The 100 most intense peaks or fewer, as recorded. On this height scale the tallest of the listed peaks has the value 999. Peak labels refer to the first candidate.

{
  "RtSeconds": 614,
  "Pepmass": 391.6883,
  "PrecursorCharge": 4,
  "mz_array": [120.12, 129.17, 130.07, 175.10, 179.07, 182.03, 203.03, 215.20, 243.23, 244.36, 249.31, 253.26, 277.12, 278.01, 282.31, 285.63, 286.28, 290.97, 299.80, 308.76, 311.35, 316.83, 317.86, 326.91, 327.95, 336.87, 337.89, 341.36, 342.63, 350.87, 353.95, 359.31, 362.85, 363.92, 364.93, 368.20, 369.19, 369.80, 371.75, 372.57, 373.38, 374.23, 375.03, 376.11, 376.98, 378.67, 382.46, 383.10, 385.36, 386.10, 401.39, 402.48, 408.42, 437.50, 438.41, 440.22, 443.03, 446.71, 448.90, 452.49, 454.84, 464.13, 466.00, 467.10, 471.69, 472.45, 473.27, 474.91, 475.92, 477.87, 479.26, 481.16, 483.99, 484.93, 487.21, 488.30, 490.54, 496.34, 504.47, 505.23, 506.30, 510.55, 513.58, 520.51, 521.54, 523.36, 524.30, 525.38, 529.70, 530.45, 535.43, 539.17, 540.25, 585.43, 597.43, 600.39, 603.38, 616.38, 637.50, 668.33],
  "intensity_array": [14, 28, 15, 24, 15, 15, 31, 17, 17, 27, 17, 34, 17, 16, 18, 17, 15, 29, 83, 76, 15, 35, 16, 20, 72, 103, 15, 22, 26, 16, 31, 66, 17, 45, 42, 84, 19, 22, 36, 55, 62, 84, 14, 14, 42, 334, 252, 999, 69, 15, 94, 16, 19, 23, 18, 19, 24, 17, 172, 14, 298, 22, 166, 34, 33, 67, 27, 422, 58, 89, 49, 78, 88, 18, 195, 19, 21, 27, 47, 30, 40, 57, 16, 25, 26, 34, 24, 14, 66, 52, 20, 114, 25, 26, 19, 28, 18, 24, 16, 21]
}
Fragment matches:
* 385.36 = y3 +THK
* 336.87 = y5++ +MR
* 401.39 = y6++ +E
* 474.91 = y7++ +F
* 539.17 = y8++ +Q
* 454.84 = y10+++ +RE
* 483.99 = y11+++ +S
* 203.03 = b2 +DS
* 359.31 = b3 +R
* 616.38 = b5 +EQ
* 382.46 = b6++ +F
* 368.20 = y3-NH3
* 466.00 = y7-H2O++
* 175.10 = a2
* 369.19 = y3-NH3 isotope
Peptide: DSREQFEMRTHK
How sure: 99%
Other contenders: none
Calculated monoisotopic mass: 1562.7260 Da
Precursor error: -1.2 ppm
Share of listed intensity explained: 31%
Backbone bonds with an ion: 8 of 11
Protein match: Small ribosomal subunit protein uS10 (rpsJ, P21471)
Position in protein: 60-71
Organism: Bacillus subtilis
Neutral mass: 1562.724 Da

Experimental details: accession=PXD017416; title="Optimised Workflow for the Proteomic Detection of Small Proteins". The biological source of the sample is Bacillus subtilis subsp. subtilis str. 168. It compares small protein enrichment on small-pore solid phase material, alternative proteases to trypsin (Lys-C, Arg-C, chymotrypsin) and a proteogenomic search database, and applies the protocol to cells grown under 14 conditions. Sample details: strain: 168 trp+; material: cells (intracellular proteins); extract: Lys-C digest; method: LTQ Orbitrap Elite, CID. Digestion of the proteins employed trypsin. Fragmentation used: CID. Low-resolution MS/MS; allow 0.5 m/z on fragment masses.